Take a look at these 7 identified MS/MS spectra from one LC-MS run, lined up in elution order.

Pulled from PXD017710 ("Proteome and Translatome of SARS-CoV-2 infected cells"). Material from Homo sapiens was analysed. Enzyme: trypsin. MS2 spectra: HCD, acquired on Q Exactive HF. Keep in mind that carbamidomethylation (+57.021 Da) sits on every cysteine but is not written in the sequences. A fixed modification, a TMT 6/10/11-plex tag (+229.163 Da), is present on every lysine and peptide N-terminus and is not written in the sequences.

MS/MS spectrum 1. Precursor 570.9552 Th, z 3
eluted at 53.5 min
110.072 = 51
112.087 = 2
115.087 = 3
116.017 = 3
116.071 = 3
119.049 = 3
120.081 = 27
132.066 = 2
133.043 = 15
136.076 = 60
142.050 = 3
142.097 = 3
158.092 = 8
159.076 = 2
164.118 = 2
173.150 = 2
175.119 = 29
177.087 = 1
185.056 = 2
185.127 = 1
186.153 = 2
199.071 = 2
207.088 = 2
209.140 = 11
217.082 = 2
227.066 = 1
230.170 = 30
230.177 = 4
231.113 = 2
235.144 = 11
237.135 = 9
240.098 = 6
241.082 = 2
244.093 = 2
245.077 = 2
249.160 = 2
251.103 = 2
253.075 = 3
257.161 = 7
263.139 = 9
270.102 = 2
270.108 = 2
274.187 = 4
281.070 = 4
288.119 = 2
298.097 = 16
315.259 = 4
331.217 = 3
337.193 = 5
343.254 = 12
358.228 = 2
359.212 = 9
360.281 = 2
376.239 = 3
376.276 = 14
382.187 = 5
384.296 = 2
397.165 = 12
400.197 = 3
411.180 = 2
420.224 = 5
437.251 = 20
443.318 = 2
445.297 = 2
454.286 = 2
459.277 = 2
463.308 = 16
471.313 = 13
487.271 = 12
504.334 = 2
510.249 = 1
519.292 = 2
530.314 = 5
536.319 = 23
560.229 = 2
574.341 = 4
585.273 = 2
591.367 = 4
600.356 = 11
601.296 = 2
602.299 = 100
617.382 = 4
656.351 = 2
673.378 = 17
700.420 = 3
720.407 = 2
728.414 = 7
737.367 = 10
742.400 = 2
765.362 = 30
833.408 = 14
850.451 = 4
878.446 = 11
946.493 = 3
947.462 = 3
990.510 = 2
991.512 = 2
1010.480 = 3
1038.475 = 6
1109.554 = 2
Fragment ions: immonium H = 110.072 | immonium R-NH3 = 112.087 | immonium C(cam) = 133.043 | immonium Y = 136.076 | y1-NH3 = 158.092 | y1 = 175.119 | internal HV-CO = 209.140 | cleaved tag = 230.170 | internal VY-CO = 235.144 | internal HV = 237.135 | internal QD = 244.093 | y2-NH3 = 257.161 | internal VY = 263.139 | internal CH-CO = 270.102 | y2 = 274.187 | internal CH = 298.097 | a1 = 331.217 | y5²⁺ = 337.193 | b1 = 359.212 | internal CHV = 397.165 | internal HVY = 400.197 | internal LCH = 411.180 | y3-NH3 = 420.224 | y3 = 437.251 | a2 = 459.277 | b2 = 487.271 | internal LCHV = 510.249 | y4-NH3 = 519.292 | y4 = 536.319 | internal CHVY = 560.229 | b3-NH3 = 585.273 | b3 = 602.299 | y5-NH3 = 656.351 | y5 = 673.378 | a4 = 737.367 | b4 = 765.362 | y6 = 833.408 | a5 = 850.451 | b5 = 878.446 | y7 = 946.493 | a6 = 1010.480 | b6 = 1038.475 | y8 = 1109.554
Proposed peptides:
1) EQDYLCHVYVR	0.99
Cleavages seen: 10 of 10 | Organism: Homo sapiens | Precursor neutral mass: 1709.844 Da

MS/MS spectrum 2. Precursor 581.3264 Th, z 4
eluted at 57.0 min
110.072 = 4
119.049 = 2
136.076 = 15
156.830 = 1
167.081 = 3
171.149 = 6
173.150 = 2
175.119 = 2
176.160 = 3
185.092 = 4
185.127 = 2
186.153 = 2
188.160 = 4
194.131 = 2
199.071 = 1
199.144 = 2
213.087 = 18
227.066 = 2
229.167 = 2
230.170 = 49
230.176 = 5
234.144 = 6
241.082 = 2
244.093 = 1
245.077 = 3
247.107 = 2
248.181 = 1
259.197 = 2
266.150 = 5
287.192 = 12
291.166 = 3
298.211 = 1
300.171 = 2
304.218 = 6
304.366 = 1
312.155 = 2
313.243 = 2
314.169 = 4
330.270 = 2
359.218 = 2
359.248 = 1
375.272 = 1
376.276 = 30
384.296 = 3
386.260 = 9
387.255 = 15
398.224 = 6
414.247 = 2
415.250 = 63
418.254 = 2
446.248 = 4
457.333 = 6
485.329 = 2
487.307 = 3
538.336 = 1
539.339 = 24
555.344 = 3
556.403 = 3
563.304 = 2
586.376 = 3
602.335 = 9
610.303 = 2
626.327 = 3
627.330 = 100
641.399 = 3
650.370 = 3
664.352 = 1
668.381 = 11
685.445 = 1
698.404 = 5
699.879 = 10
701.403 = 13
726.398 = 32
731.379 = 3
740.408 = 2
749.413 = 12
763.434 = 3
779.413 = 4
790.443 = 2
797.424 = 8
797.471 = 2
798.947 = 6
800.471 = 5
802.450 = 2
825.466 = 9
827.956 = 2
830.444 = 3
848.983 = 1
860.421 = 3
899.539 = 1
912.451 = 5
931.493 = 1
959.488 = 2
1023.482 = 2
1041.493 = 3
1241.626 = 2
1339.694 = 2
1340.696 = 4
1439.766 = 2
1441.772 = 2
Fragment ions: immonium Y = 136.076 | internal VV-CO = 171.149 | internal PD-CO = 185.092 | internal VV = 199.144 | internal PD = 213.087 | internal ED-H2O = 227.066 | cleaved tag = 230.170 | internal ED = 245.077 | a1 = 259.197 | b1 = 287.192 | internal VVV = 298.211 | internal PDV = 312.155 | internal DVV = 314.169 | y1-NH3 = 359.248 | y1 = 376.276 | a2 = 387.255 | b2-NH3 = 398.224 | b2 = 415.250 | internal VK = 457.333 | internal KE = 487.307 | y2 = 539.339 | internal VVK = 556.403 | internal VKE = 586.376 | internal KED = 602.335 | b4-NH3 = 610.303 | b4 = 627.330 | b8²⁺ = 641.399 | y3-H2O = 650.370 | y3 = 668.381 | internal VVKE = 685.445 | a5 = 698.404 | y7²⁺ = 699.879 | internal VKED = 701.403 | b5 = 726.398 | internal KEDE = 731.379 | y8-H2O²⁺ = 740.408 | y8²⁺ = 749.413 | b10²⁺ = 763.434 | y4-H2O = 779.413 | y4 = 797.424 | a6 = 797.471 | y9²⁺ = 798.947 | b6 = 825.466 | b11²⁺ = 827.956 | y5 = 912.451 | y6-H2O = 1023.482 | y6 = 1041.493
Proposed peptides:
1) GQPDVVVKEDEEYK	0.99
Cleavages seen: 12 of 13 | Organism: Homo sapiens | Precursor neutral mass: 2321.276 Da

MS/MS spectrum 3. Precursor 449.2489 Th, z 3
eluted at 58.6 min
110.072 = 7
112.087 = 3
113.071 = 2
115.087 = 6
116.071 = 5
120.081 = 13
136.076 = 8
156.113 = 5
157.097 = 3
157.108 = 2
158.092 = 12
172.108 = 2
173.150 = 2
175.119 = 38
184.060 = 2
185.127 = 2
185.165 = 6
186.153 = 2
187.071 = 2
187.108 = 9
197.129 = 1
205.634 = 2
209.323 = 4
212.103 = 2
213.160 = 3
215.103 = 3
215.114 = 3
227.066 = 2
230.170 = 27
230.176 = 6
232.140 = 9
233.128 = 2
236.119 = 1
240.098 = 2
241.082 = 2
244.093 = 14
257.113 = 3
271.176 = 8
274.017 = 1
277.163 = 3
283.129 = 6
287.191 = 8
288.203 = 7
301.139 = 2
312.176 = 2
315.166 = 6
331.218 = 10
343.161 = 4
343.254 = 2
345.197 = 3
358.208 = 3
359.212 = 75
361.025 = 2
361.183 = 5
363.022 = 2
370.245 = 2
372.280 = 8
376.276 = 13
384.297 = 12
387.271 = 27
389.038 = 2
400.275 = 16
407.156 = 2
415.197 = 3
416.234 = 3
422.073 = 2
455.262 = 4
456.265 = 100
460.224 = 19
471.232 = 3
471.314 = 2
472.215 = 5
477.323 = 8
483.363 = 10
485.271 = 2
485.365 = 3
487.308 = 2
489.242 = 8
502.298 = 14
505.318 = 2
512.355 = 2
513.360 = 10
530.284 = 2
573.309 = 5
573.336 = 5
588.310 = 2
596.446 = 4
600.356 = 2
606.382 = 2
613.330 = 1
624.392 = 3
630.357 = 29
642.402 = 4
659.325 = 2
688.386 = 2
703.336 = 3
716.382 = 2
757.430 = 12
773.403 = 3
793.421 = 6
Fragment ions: immonium R-NH3 = 112.087 | immonium Y = 136.076 | y1-H2O = 157.108 | y1-NH3 = 158.092 | y1 = 175.119 | internal VL-CO = 185.165 | internal AD = 187.071 | internal DV-CO = 187.108 | internal VL = 213.160 | internal DV = 215.103 | cleaved tag = 230.170 | internal GAD = 244.093 | y2-NH3 = 271.176 | y2 = 288.203 | a1 = 331.218 | internal GADV = 343.161 | b1 = 359.212 | y3-NH3 = 370.245 | y3 = 387.271 | internal YGAD = 407.156 | internal PPYG = 415.197 | b2 = 456.265 | y4-NH3 = 485.271 | y4 = 502.298 | y5 = 573.336 | y6-NH3 = 613.330 | y6 = 630.357 | a4 = 688.386 | b4 = 716.382 | b5 = 773.403 | y7 = 793.421
Proposed peptides:
1) EPPYGADVLR	0.99
Cleavages seen: 9 of 9 | Organism: Homo sapiens | Precursor neutral mass: 1344.725 Da

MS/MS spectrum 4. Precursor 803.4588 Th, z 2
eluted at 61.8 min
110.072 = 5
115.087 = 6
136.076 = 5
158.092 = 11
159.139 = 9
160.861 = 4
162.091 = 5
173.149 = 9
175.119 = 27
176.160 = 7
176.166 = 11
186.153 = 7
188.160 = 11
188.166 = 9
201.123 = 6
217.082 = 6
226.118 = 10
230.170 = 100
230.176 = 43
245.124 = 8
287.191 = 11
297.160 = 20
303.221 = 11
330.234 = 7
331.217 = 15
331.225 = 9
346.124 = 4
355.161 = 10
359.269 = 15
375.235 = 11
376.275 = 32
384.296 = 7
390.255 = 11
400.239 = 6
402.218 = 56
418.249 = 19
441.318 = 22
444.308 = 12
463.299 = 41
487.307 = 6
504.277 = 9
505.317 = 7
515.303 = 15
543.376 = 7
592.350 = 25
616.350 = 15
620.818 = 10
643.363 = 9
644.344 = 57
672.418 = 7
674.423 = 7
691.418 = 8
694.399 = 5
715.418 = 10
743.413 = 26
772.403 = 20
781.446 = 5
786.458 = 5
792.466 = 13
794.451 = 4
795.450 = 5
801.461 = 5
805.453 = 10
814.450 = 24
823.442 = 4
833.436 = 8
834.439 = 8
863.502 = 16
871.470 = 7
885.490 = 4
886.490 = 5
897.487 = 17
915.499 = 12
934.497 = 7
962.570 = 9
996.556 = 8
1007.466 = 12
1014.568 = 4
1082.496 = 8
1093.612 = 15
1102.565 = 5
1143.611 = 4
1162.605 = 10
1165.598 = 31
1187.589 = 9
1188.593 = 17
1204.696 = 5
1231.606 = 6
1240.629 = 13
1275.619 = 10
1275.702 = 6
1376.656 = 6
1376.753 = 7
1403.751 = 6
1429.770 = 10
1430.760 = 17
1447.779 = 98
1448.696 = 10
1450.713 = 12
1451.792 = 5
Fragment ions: cleaved tag = 230.170 | b1 = 287.191 | y1 = 376.275 | b2 = 402.218 | a3 = 487.307 | y2 = 505.317 | b3 = 515.303 | y3 = 592.350 | a4 = 616.350 | b4 = 644.344 | y4 = 691.418 | a5 = 715.418 | b5 = 743.413 | a6 = 786.458 | y5 = 792.466 | parent-H2O²⁺ = 794.451 | b6 = 814.450 | y6 = 863.502 | b7-H2O = 897.487 | b7 = 915.499 | y7 = 962.570 | b8-H2O = 996.556 | b8 = 1014.568 | y9 = 1204.696
Proposed peptides:
1) GDLEVATVSEK	0.99
Cleavages seen: 10 of 10 | Organism: Homo sapiens | Precursor neutral mass: 1604.903 Da

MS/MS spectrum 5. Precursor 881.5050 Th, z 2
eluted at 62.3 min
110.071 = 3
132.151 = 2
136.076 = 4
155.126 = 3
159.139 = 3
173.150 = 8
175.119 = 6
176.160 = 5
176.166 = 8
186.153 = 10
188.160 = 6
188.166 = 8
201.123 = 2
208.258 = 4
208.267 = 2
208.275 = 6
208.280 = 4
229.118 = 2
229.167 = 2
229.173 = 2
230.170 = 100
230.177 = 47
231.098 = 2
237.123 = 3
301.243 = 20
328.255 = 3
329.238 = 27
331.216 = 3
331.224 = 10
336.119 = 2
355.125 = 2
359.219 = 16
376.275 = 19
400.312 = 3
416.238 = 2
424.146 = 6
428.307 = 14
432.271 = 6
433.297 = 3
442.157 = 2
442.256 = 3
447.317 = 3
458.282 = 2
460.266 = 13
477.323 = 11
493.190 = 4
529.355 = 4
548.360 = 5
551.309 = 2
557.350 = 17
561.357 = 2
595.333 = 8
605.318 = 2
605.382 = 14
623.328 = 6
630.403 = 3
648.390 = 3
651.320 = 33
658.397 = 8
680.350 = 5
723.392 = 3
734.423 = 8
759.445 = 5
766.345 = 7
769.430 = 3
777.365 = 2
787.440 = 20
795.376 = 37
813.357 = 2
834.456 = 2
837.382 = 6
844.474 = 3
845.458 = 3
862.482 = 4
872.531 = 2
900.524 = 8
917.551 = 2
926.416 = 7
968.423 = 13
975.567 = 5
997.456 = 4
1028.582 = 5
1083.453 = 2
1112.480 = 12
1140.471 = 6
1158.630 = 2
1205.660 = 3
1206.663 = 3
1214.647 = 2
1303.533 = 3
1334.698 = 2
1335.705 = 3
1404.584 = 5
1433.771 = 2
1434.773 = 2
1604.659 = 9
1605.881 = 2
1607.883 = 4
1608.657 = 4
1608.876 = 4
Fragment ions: cleaved tag = 230.170 | a1 = 301.243 | b1 = 329.238 | y1 = 376.275 | a2 = 400.312 | b2 = 428.307 | y2 = 477.323 | a3 = 529.355 | y3 = 548.360 | b3 = 557.350 | y4 = 605.382 | a4 = 630.403 | b4 = 658.397 | y5 = 734.423 | a5 = 759.445 | b5-H2O = 769.430 | b5 = 787.440 | y6-H2O = 844.474 | y6-NH3 = 845.458 | y6 = 862.482 | a6 = 872.531 | b6 = 900.524 | y7 = 975.567 | b7 = 1028.582 | y9 = 1205.660 | y9+i = 1206.663 | b9 = 1214.647 | y10 = 1334.698 | y10+i = 1335.705 | y11 = 1433.771 | y11+i = 1434.773
Proposed peptides:
1) VVETELQEGATK	0.99
Cleavages seen: 11 of 11 | Organism: Homo sapiens | Precursor neutral mass: 1760.995 Da

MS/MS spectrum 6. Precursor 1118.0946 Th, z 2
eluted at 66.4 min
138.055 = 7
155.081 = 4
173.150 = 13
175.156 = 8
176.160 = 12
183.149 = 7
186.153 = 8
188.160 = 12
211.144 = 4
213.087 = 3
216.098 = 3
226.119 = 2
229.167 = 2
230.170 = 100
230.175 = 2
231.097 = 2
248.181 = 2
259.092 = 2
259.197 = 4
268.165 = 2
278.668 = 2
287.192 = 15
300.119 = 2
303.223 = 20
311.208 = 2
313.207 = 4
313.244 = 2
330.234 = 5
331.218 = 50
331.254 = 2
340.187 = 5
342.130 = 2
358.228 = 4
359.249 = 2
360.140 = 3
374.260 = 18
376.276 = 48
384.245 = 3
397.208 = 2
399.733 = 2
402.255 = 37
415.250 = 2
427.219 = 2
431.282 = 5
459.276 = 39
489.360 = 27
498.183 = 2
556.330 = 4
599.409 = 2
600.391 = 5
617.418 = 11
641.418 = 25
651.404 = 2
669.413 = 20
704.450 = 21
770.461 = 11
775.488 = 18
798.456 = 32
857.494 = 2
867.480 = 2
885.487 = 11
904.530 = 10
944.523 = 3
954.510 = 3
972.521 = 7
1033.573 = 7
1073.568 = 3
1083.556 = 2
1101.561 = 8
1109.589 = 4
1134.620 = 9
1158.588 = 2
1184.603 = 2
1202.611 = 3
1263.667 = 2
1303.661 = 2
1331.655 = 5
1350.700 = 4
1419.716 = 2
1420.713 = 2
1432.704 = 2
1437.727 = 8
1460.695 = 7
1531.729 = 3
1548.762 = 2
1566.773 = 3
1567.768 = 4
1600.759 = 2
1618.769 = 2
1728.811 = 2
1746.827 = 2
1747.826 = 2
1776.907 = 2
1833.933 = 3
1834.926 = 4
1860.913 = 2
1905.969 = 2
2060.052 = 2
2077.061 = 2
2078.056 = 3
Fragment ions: internal GP = 155.081 | internal PL-CO = 183.149 | internal PL = 211.144 | internal ET-H2O = 213.087 | internal SQ = 216.098 | internal AGP = 226.119 | cleaved tag = 230.170 | internal ET = 231.097 | internal EE = 259.092 | internal GPL = 268.165 | a1 = 303.223 | b1 = 331.218 | internal PLE = 340.187 | internal ETE-H2O = 342.130 | y1-NH3 = 359.249 | internal ETE = 360.140 | a2 = 374.260 | y1 = 376.276 | b2-H2O = 384.245 | internal GPLE = 397.208 | b2 = 402.255 | internal PLES = 427.219 | a3 = 431.282 | b3 = 459.276 | y2 = 489.360 | b4 = 556.330 | y3-H2O = 599.409 | y3-NH3 = 600.391 | y3 = 617.418 | a5 = 641.418 | b5-H2O = 651.404 | b5 = 669.413 | y4 = 704.450 | a6 = 770.461 | y5 = 775.488 | b6 = 798.456 | a7 = 857.494 | b7-H2O = 867.480 | b7 = 885.487 | y6 = 904.530 | a8 = 944.523 | b8-H2O = 954.510 | b8 = 972.521 | y7 = 1033.573 | a9 = 1073.568 | b9-H2O = 1083.556 | b9 = 1101.561 | parent-NH3²⁺ = 1109.589 | y8 = 1134.620 | b10-H2O = 1184.603 | b10 = 1202.611 | y9 = 1263.667 | a11 = 1303.661 | b11 = 1331.655 | y10 = 1350.700 | y11-H2O = 1419.716 | y11-NH3 = 1420.713 | a12 = 1432.704 | y11 = 1437.727 | b12 = 1460.695 | b13 = 1531.729 | y12-H2O = 1548.762 | y12 = 1566.773 | y12+i = 1567.768 | b14-H2O = 1600.759 | b14 = 1618.769 | b15-H2O = 1728.811 | b15 = 1746.827 | b15+i = 1747.826 | y14 = 1776.907 | y15 = 1833.933 | y15+i = 1834.926
Proposed peptides:
1) TAGPLESSETEEASQLK	0.99
Cleavages seen: 16 of 16 | Organism: Homo sapiens | Precursor neutral mass: 2234.175 Da

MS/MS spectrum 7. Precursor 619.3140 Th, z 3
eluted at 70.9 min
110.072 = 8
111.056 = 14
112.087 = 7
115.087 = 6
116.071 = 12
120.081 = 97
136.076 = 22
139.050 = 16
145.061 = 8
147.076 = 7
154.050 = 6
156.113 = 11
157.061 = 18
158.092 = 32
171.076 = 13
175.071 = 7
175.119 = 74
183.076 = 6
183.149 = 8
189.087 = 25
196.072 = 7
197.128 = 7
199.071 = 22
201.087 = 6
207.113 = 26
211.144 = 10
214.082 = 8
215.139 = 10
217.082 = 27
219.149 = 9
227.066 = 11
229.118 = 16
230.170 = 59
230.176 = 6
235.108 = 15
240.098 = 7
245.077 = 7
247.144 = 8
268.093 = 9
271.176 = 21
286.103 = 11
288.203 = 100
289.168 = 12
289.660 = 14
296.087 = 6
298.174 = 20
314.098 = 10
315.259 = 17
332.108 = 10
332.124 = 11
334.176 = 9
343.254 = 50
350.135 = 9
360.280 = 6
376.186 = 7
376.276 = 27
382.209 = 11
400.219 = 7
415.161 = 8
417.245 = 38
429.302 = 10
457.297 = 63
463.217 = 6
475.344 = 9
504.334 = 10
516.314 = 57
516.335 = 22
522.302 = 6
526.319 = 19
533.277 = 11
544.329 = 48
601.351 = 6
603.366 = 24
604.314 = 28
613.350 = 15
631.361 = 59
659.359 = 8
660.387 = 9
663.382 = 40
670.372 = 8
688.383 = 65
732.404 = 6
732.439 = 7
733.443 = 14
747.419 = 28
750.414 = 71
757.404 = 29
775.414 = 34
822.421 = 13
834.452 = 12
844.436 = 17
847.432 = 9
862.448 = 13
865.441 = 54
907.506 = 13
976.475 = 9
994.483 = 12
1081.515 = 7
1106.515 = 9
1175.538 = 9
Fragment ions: immonium R-NH3 = 112.087 | immonium F = 120.081 | internal SG = 145.061 | internal SS-CO = 147.076 | internal SS-H2O = 157.061 | y1-NH3 = 158.092 | internal SS = 175.071 | y1 = 175.119 | internal SE-CO = 189.087 | internal SE-H2O = 199.071 | internal SF-CO = 207.113 | internal SE = 217.082 | internal FV-CO = 219.149 | internal ED-H2O = 227.066 | internal VE = 229.118 | cleaved tag = 230.170 | internal SF = 235.108 | internal ED = 245.077 | internal FV = 247.144 | y2-NH3 = 271.176 | y2 = 288.203 | internal SED-H2O = 314.098 | a1 = 315.259 | internal SED = 332.108 | internal DSF-H2O = 332.124 | internal SFV = 334.176 | b1 = 343.254 | internal DSF = 350.135 | internal FVE = 376.186 | y3-NH3 = 400.219 | y3 = 417.245 | a2 = 429.302 | b2 = 457.297 | internal SFVE = 463.217 | y4 = 516.314 | a3 = 516.335 | b3-H2O = 526.319 | b3 = 544.329 | a4 = 603.366 | b4-H2O = 613.350 | b4 = 631.361 | a5 = 660.387 | y5 = 663.382 | b5-H2O = 670.372 | b5 = 688.383 | y6-H2O = 732.404 | a6 = 747.419 | y6 = 750.414 | b6-H2O = 757.404 | b6 = 775.414 | a7 = 834.452 | b7-H2O = 844.436 | y7-H2O = 847.432 | b7 = 862.448 | y7 = 865.441 | y8-H2O = 976.475 | y8 = 994.483 | y9 = 1081.515 | b9 = 1106.515 | b10-H2O = 1175.538
Proposed peptides:
1) LNSSGSSEDSFVEIR	0.99
Cleavages seen: 14 of 14 | Organism: Homo sapiens | Precursor neutral mass: 1854.920 Da